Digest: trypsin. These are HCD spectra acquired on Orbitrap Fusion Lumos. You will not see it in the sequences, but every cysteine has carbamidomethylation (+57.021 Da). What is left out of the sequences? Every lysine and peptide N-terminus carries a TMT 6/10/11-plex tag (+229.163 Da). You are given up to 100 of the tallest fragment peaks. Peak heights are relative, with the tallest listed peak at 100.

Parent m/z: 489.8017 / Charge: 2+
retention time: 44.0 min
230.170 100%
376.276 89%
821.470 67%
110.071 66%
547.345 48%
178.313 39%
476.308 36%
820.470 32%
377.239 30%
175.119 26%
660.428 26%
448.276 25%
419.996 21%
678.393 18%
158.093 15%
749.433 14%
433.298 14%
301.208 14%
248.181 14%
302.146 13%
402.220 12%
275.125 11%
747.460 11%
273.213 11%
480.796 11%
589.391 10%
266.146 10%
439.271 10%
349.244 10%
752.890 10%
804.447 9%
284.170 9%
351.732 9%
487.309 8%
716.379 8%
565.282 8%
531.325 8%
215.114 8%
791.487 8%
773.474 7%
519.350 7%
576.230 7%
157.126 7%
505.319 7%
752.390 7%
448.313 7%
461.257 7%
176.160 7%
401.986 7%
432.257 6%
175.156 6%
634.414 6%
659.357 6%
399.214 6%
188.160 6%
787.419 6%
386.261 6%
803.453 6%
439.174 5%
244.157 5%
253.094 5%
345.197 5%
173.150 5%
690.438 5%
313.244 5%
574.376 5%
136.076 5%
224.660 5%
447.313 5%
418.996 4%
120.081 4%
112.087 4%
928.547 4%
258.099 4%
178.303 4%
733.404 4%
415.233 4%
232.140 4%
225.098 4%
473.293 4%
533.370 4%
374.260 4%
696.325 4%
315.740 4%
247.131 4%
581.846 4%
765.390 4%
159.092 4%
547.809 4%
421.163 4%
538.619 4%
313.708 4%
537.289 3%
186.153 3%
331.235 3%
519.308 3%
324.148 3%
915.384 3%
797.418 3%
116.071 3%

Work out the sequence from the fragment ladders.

For precursor m/z 489.8017 and charge 2+: neutral mass 977.589 Da.

y series from the C-terminal end, starting value H2O + H+ (19.018):
y1 175.119: +156.101 = R
y2 232.140: +57.021 = G
y4 432.257: +200.117 = a gap that fits L/I + S, or T + V (order open)
y5 531.325: +99.068 = V
y6 678.393: +147.068 = F
What remains between the final y ion and the whole peptide (MH+)? 300.20 = A with the terminal +229.16

b series | from N-terminus | start H+ (1.007):
b1 301.208: +300.201 = A with the terminal +229.16
b2 448.276: +147.068 = F
b3 547.345: +99.069 = V
b4 660.428: +113.083 = L/I
b5 747.460: +87.032 = S
Step from the final b ion to the whole peptide (MH+ - H2O): 213.13 = a gap that fits G + R, or N + V (order open)

The peptide in the match is AFVISGR, at 977.586 Da by calculation. Telling L from I takes more than these masses.

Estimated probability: 0.99
Peaks accounted for: 175.119 y1; 232.140 y2; 432.257 y4; 531.325 y5; 678.393 y6; 301.208 b1; 448.276 b2; 547.345 b3; 660.428 b4; 747.460 b5; 158.093 y1-NH3; 215.114 y2-NH3; 302.146 y3-NH3; 415.233 y4-NH3; 273.213 a1; 519.350 a3; 480.796 precursor-H2O²⁺; 112.087 Imm-R-NH3; 120.081 Imm-F; 230.170 intact tag